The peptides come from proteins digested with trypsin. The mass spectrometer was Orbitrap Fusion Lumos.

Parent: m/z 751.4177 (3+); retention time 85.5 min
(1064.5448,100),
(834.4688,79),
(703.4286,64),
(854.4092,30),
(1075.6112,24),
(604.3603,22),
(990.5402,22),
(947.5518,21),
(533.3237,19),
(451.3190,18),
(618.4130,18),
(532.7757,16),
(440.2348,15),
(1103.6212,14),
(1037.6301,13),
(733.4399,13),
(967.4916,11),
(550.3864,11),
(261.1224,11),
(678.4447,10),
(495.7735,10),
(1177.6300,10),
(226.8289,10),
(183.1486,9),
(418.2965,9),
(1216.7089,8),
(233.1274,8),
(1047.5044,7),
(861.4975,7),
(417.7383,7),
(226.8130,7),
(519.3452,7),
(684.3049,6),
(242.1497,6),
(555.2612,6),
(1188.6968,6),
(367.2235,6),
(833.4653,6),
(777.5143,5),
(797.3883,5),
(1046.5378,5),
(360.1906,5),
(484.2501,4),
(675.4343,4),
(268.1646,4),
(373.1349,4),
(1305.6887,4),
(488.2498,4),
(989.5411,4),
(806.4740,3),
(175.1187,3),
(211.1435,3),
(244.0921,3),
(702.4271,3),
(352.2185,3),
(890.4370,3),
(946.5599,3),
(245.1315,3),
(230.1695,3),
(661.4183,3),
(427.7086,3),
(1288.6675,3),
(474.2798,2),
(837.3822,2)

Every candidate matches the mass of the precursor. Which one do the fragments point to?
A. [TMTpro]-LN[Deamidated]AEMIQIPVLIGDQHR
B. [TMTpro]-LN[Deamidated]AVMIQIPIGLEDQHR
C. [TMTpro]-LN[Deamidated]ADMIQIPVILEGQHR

B
Looking at matched b and y ions, we get 6 for A, 21 for B and 5 for C.

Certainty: 0.99
Identified fragments: y1 = 175.1187, internal-IP-28 = 183.1486, internal-IP = 211.1435, internal-IQ = 242.1497, internal-DQ = 244.0921, internal-MI = 245.1315, internal-PIG = 268.1646, internal-EDQ = 373.1349, b1 = 418.2965, y7^2 = 427.7086, y3 = 440.2348, y8^2 = 484.2501, y9^2 = 532.7757, b2 = 533.3237, y4 = 555.2612, b3 = 604.3603, a4 = 675.4343, y5 = 684.3049, b4 = 703.4286, y6 = 797.3883, a5 = 806.4740, b5 = 834.4688, y7-17 = 837.3822, y7 = 854.4092, b6 = 947.5518, y8 = 967.4916, y9-18 = 1046.5378, y9 = 1064.5448, b7 = 1075.6112, y10 = 1177.6300, b8 = 1188.6968, y11-17 = 1288.6675, y11 = 1305.6887